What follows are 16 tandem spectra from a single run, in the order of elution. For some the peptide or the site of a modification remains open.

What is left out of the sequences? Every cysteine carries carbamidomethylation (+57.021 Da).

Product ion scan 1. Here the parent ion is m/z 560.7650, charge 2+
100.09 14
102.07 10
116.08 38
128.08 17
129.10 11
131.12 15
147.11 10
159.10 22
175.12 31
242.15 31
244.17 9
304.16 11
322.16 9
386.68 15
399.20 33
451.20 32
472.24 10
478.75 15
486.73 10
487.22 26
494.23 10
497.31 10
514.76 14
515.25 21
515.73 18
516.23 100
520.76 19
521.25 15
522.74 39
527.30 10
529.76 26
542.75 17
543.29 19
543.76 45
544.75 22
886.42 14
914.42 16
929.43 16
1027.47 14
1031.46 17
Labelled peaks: nothing assigned
Peptide candidates: unknown

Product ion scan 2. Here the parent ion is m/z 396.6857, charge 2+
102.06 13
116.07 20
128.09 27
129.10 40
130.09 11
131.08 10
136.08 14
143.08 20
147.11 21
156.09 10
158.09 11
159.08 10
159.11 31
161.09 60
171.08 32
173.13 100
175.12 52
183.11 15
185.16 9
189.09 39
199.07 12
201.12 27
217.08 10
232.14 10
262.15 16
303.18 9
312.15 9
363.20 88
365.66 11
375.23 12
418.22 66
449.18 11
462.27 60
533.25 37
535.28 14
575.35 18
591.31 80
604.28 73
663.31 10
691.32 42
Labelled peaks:
175.12 y1
418.22 y3
533.25 y4
604.28 y5
691.32 y6
189.09 b2
158.09 y1-NH3
171.08 b2-H2O
161.09 a2
Peptide candidates: {"TSADGWR": "95%"}
PTMs: none; Calculated monoisotopic mass: 791.3562 Da; Intensity explained: 36%; Cleavages seen: 5 of 6

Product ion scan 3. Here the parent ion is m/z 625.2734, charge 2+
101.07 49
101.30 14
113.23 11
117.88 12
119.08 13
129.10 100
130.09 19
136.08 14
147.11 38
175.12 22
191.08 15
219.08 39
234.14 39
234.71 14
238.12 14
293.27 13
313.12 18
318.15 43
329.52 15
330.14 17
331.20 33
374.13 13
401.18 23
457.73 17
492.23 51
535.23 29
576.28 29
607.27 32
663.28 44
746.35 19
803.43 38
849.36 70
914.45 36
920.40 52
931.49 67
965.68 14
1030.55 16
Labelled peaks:
175.12 y1
535.23 y4
663.28 y5
849.36 y6
920.40 y7
330.14 b3
401.18 b4
313.12 b3-NH3
101.07 Imm-Q
Peptide candidates: {"NSQAWQACER": "95%"}
PTMs: only the fixed ones; Calculated monoisotopic mass: 1248.5306 Da; Intensity explained: 29%; Cleavages seen: 5 of 9

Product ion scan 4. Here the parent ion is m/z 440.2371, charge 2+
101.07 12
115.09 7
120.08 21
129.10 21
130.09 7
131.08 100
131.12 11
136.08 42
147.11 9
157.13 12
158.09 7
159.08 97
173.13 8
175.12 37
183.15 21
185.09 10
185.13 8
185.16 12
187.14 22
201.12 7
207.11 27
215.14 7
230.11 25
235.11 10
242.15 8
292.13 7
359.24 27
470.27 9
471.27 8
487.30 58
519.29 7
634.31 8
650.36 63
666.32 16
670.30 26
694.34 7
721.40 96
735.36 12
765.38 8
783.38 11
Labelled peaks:
175.12 y1
359.24 y3
487.30 y4
650.36 y5
721.40 y6
159.08 b2
230.11 b3
158.09 y1-NH3
470.27 y4-NH3
131.08 a2
157.13 internal-AL-CO
185.13 internal-AL
207.11 internal-AY-CO
235.11 internal-AY
292.13 internal-YQ
101.07 Imm-Q
136.08 Imm-Y
Peptide candidates: {"SAAYQALR": "90%"}
PTMs: none; Calculated monoisotopic mass: 878.4610 Da; Intensity explained: 70%; Cleavages seen: 5 of 7

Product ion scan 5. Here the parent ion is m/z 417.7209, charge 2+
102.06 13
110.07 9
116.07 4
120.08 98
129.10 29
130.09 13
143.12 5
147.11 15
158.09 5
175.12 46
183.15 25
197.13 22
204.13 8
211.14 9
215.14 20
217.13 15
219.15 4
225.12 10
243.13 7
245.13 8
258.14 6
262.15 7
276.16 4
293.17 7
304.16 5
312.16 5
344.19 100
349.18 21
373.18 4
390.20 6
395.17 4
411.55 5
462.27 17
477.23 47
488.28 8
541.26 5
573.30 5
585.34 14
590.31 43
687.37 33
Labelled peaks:
147.11 y1
276.16 y2
390.20 y3
477.23 y4
590.31 y5
687.37 y6
344.19 y6^2
245.13 b2
129.10 y1-H2O
130.09 y1-NH3
258.14 y2-H2O
217.13 a2
183.15 internal-PI-CO
211.14 internal-PI
541.26 internal-PISNE
102.06 Imm-E
120.08 Imm-F
Peptide candidates: {"FPISNEK": "98%"}
PTMs: none; Calculated monoisotopic mass: 833.4283 Da; Intensity explained: 66%; Cleavages seen: 6 of 6

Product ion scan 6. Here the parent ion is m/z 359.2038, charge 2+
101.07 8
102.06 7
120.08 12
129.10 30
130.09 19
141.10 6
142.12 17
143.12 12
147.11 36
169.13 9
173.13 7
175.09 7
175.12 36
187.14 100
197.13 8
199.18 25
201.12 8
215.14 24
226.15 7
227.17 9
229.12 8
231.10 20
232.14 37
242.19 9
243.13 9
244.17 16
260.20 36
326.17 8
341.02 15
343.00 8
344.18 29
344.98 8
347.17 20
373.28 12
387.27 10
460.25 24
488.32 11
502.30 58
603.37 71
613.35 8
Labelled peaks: nothing assigned
Peptide candidates: no reliable match

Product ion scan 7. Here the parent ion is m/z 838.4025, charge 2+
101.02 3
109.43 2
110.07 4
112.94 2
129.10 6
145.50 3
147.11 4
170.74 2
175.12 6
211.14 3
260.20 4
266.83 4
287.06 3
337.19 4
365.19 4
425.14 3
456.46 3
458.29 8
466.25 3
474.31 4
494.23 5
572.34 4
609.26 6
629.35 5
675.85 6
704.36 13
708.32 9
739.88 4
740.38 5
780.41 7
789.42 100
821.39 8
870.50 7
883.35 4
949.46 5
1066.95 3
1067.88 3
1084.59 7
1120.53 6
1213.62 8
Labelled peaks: nothing assigned
Peptide candidates: no reliable match

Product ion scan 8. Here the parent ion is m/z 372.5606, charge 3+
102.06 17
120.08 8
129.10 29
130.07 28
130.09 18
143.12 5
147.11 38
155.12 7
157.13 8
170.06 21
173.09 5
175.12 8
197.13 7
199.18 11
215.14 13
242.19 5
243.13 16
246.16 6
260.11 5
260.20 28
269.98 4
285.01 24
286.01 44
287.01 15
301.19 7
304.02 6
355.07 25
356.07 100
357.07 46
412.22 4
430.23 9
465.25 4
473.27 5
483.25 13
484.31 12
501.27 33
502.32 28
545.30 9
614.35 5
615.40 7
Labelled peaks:
147.11 y1
260.20 y2
502.32 y4
615.40 y5
301.19 b3
430.23 b4
501.27 b5
614.35 b6
129.10 y1-H2O
130.09 y1-NH3
242.19 y2-H2O
484.31 y4-H2O
412.22 b4-H2O
483.25 b5-H2O
473.27 a5
102.06 Imm-E
Peptide candidates: {"KTAEALEILK": "99%"}
PTMs: none; Calculated monoisotopic mass: 1114.6598 Da; Intensity explained: 38%; Cleavages seen: 6 of 9

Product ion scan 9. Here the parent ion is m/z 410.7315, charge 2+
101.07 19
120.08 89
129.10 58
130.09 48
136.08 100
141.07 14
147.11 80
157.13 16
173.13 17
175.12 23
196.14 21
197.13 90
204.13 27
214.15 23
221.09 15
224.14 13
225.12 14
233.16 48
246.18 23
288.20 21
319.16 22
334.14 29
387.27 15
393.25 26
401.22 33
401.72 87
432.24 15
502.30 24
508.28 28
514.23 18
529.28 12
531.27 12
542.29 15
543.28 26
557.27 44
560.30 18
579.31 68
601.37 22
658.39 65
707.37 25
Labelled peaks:
147.11 y1
204.13 y2
319.16 y3
432.24 y4
560.30 y5
707.37 y6
502.30 b4
129.10 y1-H2O
130.09 y1-NH3
542.29 y5-H2O
543.28 y5-NH3
233.16 a2
401.72 p-H2O^2
101.07 Imm-Q
120.08 Imm-F
Peptide candidates: {"LFQIDGK": "98%"}
PTMs: none; Calculated monoisotopic mass: 819.4491 Da; Intensity explained: 44%; Cleavages seen: 6 of 6

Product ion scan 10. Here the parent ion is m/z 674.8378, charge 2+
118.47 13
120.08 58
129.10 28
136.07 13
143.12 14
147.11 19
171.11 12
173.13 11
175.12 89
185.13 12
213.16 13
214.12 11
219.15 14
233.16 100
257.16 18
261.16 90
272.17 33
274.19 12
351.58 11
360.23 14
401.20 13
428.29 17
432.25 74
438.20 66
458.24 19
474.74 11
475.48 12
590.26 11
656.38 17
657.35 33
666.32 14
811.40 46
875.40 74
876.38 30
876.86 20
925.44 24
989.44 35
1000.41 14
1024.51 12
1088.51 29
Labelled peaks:
175.12 y1
274.19 y2
875.40 y7
438.20 y7^2
989.44 y8
1088.51 y9
261.16 b2
360.23 b3
257.16 y2-NH3
811.40 y7-CH4SO
1024.51 y9-CH4SO
233.16 a2
666.32 p-NH3^2
213.16 internal-IV
214.12 internal-VN
120.08 Imm-F
Peptide candidates: {"FIVNPNM(+15.99)NEVR": "85%"}
PTMs: oxidation on M7; Calculated monoisotopic mass: 1347.6605 Da; Intensity explained: 59%; Cleavages seen: 5 of 10

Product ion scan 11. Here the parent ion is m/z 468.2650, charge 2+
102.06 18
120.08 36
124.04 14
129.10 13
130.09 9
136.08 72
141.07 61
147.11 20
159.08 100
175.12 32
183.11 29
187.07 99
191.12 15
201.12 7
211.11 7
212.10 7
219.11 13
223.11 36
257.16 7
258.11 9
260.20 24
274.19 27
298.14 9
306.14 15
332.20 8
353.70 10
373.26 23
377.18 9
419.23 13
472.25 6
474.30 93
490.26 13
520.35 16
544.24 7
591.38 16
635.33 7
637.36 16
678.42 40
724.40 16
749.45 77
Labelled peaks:
147.11 y1
260.20 y2
520.35 y4
591.38 y5
678.42 y6
749.45 y7
187.07 b2
258.11 b3
129.10 y1-H2O
130.09 y1-NH3
159.08 a2
191.12 internal-AF-CO
219.11 internal-AF
306.14 internal-SAF
332.20 internal-AFL
377.18 internal-ASAF
419.23 internal-SAFL
102.06 Imm-E
120.08 Imm-F
Peptide candidates: {"GEASAFLLK": "95%"}
PTMs: none; Calculated monoisotopic mass: 934.5124 Da; Intensity explained: 53%; Cleavages seen: 6 of 8

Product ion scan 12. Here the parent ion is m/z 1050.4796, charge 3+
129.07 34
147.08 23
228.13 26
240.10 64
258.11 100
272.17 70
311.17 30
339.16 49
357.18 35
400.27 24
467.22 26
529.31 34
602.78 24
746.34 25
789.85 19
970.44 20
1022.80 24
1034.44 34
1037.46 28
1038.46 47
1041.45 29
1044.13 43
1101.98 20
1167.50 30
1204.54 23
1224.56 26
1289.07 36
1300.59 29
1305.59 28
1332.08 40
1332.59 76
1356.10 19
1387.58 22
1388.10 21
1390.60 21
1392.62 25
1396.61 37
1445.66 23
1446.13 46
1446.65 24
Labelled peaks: nothing assigned
Peptide candidates: no reliable match

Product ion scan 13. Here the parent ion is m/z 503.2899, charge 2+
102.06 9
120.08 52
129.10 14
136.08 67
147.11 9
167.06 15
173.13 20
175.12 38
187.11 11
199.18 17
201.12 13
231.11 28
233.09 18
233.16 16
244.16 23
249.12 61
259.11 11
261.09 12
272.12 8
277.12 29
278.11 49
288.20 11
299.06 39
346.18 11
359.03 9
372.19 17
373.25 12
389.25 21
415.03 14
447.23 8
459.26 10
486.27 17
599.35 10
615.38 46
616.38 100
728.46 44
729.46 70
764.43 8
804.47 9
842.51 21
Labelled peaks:
175.12 y1
373.25 y3
615.38 y5
728.46 y6
842.51 y7
278.11 b2
261.09 b2-NH3
486.27 b4-H2O
102.06 Imm-E
136.08 Imm-Y
Peptide candidates: {"YNLLEVVR": "90%", "EFLLNTLR": "5%"}
The evidence is split between these peptides.
PTMs: none; Calculated monoisotopic mass: 1004.5655 Da; Intensity explained: 32%; Cleavages seen: 5 of 7

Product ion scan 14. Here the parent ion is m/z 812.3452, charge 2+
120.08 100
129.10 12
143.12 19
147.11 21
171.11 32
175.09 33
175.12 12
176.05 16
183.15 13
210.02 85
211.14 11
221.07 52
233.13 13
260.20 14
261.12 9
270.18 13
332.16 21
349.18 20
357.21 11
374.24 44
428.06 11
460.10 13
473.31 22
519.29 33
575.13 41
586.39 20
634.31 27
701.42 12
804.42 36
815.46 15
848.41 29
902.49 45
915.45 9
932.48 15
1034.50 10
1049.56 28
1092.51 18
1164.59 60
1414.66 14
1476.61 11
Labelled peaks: nothing assigned
Peptide candidates: not identified

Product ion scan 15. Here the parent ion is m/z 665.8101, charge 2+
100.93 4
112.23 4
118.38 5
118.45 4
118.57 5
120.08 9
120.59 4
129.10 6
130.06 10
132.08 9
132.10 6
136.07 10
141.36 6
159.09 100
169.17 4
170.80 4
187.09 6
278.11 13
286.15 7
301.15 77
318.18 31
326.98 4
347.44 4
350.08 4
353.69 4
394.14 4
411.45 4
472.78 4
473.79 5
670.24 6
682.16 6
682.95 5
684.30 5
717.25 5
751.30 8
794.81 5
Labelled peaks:
132.10 y1
318.18 y2
278.11 b2
670.24 b5
286.15 internal-VW
136.07 Imm-Y
159.09 Imm-W
Peptide candidates: {"YNYNDMLVWL": "70%"}

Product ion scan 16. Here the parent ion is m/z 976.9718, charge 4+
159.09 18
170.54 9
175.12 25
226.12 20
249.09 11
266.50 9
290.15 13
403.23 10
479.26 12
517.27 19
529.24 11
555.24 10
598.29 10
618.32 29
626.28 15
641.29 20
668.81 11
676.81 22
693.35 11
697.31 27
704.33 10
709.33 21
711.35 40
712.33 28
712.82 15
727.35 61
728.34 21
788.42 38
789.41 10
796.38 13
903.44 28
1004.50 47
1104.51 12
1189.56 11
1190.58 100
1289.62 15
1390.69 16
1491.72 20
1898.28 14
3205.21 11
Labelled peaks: nothing assigned
Peptide candidates: unassigned

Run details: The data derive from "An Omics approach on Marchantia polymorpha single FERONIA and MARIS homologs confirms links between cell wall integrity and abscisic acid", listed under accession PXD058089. Source species: Marchantia polymorpha. Experimental condition: run type: fraction series; material: thallus with rhizoids; pooled conditions: Tak-1, Tak-2, Mpfer-1, Mpmri-1; extract: strong cation exchange fractionation; fraction: SCX fraction 7. Digestion was done with trypsin. Instrument used: Q Exactive Plus. Fragmentation used: HCD.